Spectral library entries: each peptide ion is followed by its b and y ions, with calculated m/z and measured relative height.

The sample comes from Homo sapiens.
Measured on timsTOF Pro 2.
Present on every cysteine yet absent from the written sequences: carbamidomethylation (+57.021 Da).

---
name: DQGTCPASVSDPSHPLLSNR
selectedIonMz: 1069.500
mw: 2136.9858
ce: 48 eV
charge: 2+
mz_array: [376.194, 402.162, 602.362, 699.415, 923.506, 1003.415, 1020.559, 1135.585, 1222.617]
intensity_array: [509, 490, 999, 339, 534, 836, 452, 396, 452]
ion: ["y3", "b4", "y5", "y6", "y8", "b10", "y9", "y10", "y11"]

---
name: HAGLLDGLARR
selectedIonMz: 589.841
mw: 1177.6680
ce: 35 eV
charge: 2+
mz_array: [209.103, 492.293, 687.390, 800.474, 970.579, 1004.564, 1041.616]
intensity_array: [320, 245, 382, 215, 999, 385, 702]
ion: ["b2", "b5", "y6", "y7", "y9", "b10", "y10"]

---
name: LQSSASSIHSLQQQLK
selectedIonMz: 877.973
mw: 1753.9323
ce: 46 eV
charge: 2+
mz_array: [516.314, 661.315, 757.457, 774.399, 844.489, 911.458, 981.548, 1094.632, 1181.664, 1239.633, 1268.696]
intensity_array: [256, 315, 999, 465, 518, 497, 470, 337, 166, 278, 219]
ion: ["y4", "b7", "y6", "b8", "y7", "b9", "y8", "y9", "y10", "b12", "y11"]

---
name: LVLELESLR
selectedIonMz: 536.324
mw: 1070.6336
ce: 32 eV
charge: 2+
mz_array: [375.235, 455.286, 504.278, 617.362, 746.404, 859.488, 897.529, 958.557]
intensity_array: [427, 448, 515, 645, 999, 458, 47, 494]
ion: ["y3", "b4", "y4", "y5", "y6", "y7", "b8", "y8"]

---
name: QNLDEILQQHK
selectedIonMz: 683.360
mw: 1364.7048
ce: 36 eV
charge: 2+
mz_array: [356.193, 412.230, 471.220, 540.289, 600.262, 653.373, 713.346, 766.457, 895.500, 1010.527, 1123.611]
intensity_array: [435, 476, 476, 999, 615, 891, 666, 466, 748, 338, 507]
ion: ["b3", "y3", "b4", "y4", "b5", "y5", "b6", "y6", "y7", "y8", "y9"]

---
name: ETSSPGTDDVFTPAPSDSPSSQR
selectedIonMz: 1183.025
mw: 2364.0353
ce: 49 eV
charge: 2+
mz_array: [405.162, 574.294, 661.326, 775.310, 890.337, 960.438, 989.406, 1031.475, 1128.528, 1136.474, 1229.576, 1237.522, 1590.740]
intensity_array: [556, 708, 628, 430, 999, 741, 370, 66, 490, 483, 522, 212, 79]
ion: ["b4", "y5", "y6", "b8", "b9", "y9", "b10", "y10", "y11", "b11", "y12", "b12", "y15"]

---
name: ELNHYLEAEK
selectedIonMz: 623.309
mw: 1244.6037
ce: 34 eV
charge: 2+
mz_array: [243.134, 276.155, 347.193, 357.177, 476.235, 494.236, 589.319, 657.299, 752.383, 770.383, 889.441, 899.426, 970.463, 1003.484, 1099.505]
intensity_array: [820, 549, 820, 999, 571, 663, 500, 535, 564, 492, 321, 257, 878, 557, 150]
ion: ["b2", "y2", "y3", "b3", "y4", "b4", "y5", "b5", "y6", "b6", "y7", "b7", "b8", "y8", "b9"]

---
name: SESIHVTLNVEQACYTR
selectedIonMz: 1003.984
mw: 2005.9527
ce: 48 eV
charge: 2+
mz_array: [554.257, 653.325, 754.373, 798.356, 927.399, 1026.467, 1209.611]
intensity_array: [524, 677, 177, 999, 774, 524, 161]
ion: ["b5", "b6", "b7", "y6", "y7", "y8", "b11"]

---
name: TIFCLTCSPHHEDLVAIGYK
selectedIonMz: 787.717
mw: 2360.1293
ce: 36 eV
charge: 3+
mz_array: [215.139, 310.176, 362.207, 367.198, 480.282, 522.238, 551.319, 572.803, 635.322, 641.333, 650.387, 689.859, 733.375, 736.370, 763.471, 799.840, 813.391, 856.382, 863.914, 878.498, 896.400, 905.916, 920.457, 1000.472, 1007.541, 1074.006, 1130.548, 1144.600, 1281.659, 1378.711]
intensity_array: [232, 204, 166, 410, 174, 324, 330, 235, 169, 261, 93, 129, 173, 97, 73, 182, 190, 131, 212, 129, 152, 138, 364, 526, 107, 999, 115, 30, 75, 89]
ion: ["b2", "y2", "b3", "y3", "y4", "b4", "y5", "y10++", "b5", "y11++", "y6", "y12++", "y13++", "b6", "y7", "b13++", "y14++", "b14++", "y15++", "y8", "b7", "b15++", "y16++", "y17++", "y9", "y18++", "y19++", "y10", "y11", "y12"]

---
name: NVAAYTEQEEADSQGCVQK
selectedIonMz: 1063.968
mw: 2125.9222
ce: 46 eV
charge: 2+
mz_array: [275.171, 285.156, 356.193, 374.240, 519.256, 591.292, 620.304, 719.350, 749.346, 806.383, 877.405, 921.409, 992.447, 1006.448, 1135.490, 1206.527, 1250.532, 1321.554, 1608.681]
intensity_array: [730, 779, 944, 565, 627, 407, 854, 523, 531, 875, 544, 806, 558, 579, 558, 999, 489, 407, 448]
ion: ["y2", "b3", "b4", "y3", "b5", "y5", "b6", "y6", "b7", "y7", "b8", "y8", "y9", "b9", "b10", "b11", "y11", "b12", "y14"]

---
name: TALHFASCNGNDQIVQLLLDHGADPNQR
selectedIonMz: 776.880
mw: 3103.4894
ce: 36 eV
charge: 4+
mz_array: [303.178, 423.235, 447.712, 501.727, 514.273, 561.768, 570.303, 587.259, 618.310, 641.341, 644.772, 674.852, 708.802, 728.373, 738.881, 757.359, 788.416, 814.878, 844.958, 888.403, 894.418, 908.987, 966.500, 991.991, 1002.446, 1009.445, 1023.522, 1052.032, 1059.468, 1122.529, 1173.511, 1288.537, 1416.596, 1529.680]
intensity_array: [354, 347, 362, 311, 294, 648, 430, 330, 437, 702, 422, 415, 444, 365, 333, 304, 999, 337, 394, 150, 290, 433, 251, 401, 186, 301, 344, 294, 183, 322, 369, 226, 218, 330]
ion: ["y2", "b4", "y8++", "b9++", "y4", "y10++", "b5", "b11++", "y11++", "b6", "b12++", "y12++", "b13++", "b7", "y13++", "y7", "y14++", "b15++", "y15++", "b8", "y8", "y16++", "y17++", "b18++", "b9", "y9", "y18++", "y19++", "b10", "y10", "b11", "b12", "b13", "b14"]